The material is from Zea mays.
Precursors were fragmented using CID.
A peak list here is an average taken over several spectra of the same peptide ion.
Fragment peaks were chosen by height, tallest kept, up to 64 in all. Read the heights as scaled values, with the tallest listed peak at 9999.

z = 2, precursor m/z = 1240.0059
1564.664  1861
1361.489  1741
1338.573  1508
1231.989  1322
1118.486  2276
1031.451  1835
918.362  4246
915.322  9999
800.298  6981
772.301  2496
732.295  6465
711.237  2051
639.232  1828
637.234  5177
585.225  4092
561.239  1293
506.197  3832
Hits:
1. GFWDMYDPEGYSLWFC[Carbamidomethyl]DYK (prob. 0.99)
Modified residues: carbamidomethylation on C16; Theoretical neutral mass: 2477.9973 Da; Matched intensity: 89%; Residues the ladder does not order: G1-D4, P8-E9, G10-Y11, C16-K19
Fragment matches:
y4+: 585.225
y5+: 732.295
y6+: 918.362
y7+: 1031.451
y8+: 1118.486
y10+: 1338.573
y12+: 1564.664
b4+: 506.197
b5+: 637.234
b6+: 800.298
b7+: 915.322
b11+: 1361.489
a6+: 772.301